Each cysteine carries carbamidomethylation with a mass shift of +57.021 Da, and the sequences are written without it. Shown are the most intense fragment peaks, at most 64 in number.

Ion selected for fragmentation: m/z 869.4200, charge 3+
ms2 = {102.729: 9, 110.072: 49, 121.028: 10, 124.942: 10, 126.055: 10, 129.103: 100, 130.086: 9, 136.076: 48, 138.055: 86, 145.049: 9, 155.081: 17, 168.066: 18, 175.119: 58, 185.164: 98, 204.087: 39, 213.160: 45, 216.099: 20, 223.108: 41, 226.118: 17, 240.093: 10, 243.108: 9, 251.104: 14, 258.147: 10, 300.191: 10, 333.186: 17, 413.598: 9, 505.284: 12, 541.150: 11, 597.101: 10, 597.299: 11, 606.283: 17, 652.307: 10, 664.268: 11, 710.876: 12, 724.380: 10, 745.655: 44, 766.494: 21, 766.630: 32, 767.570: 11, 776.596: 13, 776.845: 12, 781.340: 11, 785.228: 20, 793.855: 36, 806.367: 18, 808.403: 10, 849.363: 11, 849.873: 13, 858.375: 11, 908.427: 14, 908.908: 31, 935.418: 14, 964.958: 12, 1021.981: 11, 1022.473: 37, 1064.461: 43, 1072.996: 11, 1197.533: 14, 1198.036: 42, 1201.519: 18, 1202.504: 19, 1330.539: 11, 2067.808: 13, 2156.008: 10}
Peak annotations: 175.119 (y1), 333.186 (y3), 606.283 (y6), 806.367 (y8), 935.418 (y9), 1064.461 (y10), 1201.519 (y11), 1330.539 (y12), 793.855 (y15²⁺), 964.958 (y18²⁺), 1021.981 (y19²⁺), 1197.533 (y22²⁺), 213.160 (b2), 300.191 (b3), 1072.996 (b20²⁺), 223.108 (y4-NH3²⁺), 849.363 (y16-NH3²⁺), 185.164 (a2), 216.099 (internal-TN), 251.104 (internal-SY), 258.147 (internal-KE), 110.072 (immonium H), 136.076 (immonium Y)
Top hit: LVSYTNLTQGAKEHEEAESGEGTR
Estimated probability: 99%
Alternative assignments: none found
Modifications: none
Monoisotopic mass: 2605.2256 Da
Mass error: +4.8 ppm
Intensity explained: 44%
Bonds covered: 14 of 23
From protein: Solute carrier family 12 member 4 (SLC12A4, Q9UP95)
Residues: 86-109
Taxon: Homo sapiens
Neutral mass: 2605.238 Da
Stretches of unproven order: L1-V2, Y4-T5, L7-Q9, G10-K12, A17-E18, S19-G20, G22-T23

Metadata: Origin (species): Homo sapiens. Sample conditions: material: primary fibroblasts; treatment: untreated control; extract: cytoplasmic fraction; method: LC-MS/MS data-dependent, Q Exactive, label-free. Digestion was done with trypsin. Spectra were acquired by HCD fragmentation.